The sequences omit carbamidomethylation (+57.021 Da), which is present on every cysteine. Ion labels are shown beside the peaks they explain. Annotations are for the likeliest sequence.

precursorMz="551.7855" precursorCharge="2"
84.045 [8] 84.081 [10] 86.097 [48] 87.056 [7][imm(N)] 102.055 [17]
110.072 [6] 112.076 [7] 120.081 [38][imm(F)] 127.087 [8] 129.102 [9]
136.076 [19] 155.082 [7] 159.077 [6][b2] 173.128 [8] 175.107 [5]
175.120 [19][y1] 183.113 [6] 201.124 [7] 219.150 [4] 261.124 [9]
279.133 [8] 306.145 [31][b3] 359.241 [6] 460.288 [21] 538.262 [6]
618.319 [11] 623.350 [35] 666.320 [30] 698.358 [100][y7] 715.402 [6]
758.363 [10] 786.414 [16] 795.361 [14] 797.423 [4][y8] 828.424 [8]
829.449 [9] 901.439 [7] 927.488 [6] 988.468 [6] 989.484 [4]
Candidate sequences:
- SAFVPSANPGR (highly likely)
Modifications: none
Precursor error: -0.2 ppm
Explained intensity: 35%
Backbone bonds with an ion: 4 of 10
Source protein: Purine nucleoside phosphorylase PA4543 (PA4543, P33663)
Residues: 177-187
Observed mass: 1101.556 Da

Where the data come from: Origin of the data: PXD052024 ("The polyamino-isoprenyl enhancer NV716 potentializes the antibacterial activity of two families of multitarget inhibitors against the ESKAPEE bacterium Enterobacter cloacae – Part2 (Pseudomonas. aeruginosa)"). Source species: Pseudomonas aeruginosa BWHPSA046. The sample: strain: PAO1; material: total cell lysate; extract: streptavidin enrichment of desthiobiotin-clicked proteins. The enzyme used for digestion was trypsin. Source instrument: Q Exactive Plus. The software merged each recognised isotope cluster into one peak at charge 1.